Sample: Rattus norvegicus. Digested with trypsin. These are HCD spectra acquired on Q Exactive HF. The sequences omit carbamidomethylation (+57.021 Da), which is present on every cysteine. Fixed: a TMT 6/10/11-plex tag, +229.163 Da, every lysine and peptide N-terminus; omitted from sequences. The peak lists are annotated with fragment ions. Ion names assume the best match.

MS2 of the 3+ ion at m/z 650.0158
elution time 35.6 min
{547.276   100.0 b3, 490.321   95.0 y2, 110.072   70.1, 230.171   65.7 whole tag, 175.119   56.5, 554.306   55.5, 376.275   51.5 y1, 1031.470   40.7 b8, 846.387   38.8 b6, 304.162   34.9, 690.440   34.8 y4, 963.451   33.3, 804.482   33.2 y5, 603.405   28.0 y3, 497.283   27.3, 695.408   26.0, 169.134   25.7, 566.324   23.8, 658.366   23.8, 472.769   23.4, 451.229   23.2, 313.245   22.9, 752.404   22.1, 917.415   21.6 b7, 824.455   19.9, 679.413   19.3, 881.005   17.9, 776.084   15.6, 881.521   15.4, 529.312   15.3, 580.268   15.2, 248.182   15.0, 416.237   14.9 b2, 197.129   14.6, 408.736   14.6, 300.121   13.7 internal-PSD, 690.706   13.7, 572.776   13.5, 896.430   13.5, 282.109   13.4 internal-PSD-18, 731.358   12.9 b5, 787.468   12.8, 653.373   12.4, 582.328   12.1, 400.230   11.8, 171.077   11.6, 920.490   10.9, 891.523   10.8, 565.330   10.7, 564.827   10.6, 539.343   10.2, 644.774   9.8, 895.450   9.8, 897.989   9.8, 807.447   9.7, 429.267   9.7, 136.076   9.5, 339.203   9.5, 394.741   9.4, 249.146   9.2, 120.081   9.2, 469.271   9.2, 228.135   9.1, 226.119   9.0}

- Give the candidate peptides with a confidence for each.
  DAMPSDANLNSINK
Reliability: near certain

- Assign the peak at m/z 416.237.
  The signal at m/z 416.237 is annotated b2: the first 2 residues (DA), charge 1+.

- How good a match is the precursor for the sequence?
  theoretical_mz=650.0119; error=+6.1 ppm.